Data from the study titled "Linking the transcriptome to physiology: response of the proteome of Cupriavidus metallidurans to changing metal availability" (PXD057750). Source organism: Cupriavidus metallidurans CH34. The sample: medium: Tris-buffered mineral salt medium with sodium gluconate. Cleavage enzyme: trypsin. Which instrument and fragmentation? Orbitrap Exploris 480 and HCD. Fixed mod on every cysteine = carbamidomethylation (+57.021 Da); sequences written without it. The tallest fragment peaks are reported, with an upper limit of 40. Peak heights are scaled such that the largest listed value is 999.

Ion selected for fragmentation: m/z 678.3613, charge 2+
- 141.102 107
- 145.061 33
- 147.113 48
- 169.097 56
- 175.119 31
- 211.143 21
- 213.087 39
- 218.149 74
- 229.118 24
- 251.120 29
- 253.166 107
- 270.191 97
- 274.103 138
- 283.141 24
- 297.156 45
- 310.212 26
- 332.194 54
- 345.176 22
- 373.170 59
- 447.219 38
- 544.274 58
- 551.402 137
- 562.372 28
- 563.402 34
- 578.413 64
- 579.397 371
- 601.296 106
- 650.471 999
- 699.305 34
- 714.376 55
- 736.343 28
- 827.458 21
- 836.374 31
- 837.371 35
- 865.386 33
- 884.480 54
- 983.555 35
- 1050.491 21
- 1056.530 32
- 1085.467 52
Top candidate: SGEVVGLLGPN(+0.98)GAGK
Match confidence: confident, 98%
Theoretical neutral mass: 1354.7092 Da | Precursor error: -0.9 ppm | Matched intensity: 22% | Cleavages seen: 11 of 14 | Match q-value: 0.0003 | Protein match: Lipopolysaccharide export system ATP-binding protein LptB (lptB, Q1LRN6) | Location: 46-60
Peak assignments: 145.06 (b2) | 147.11 (y1) | 274.10 (b3) | 332.19 (y4) | 345.18 (a4) | 373.17 (b4) | 447.22 (y5) | 544.27 (y6) | 601.30 (y7) | 714.38 (y8) | 827.46 (y9) | 884.48 (y10) | 983.56 (y11)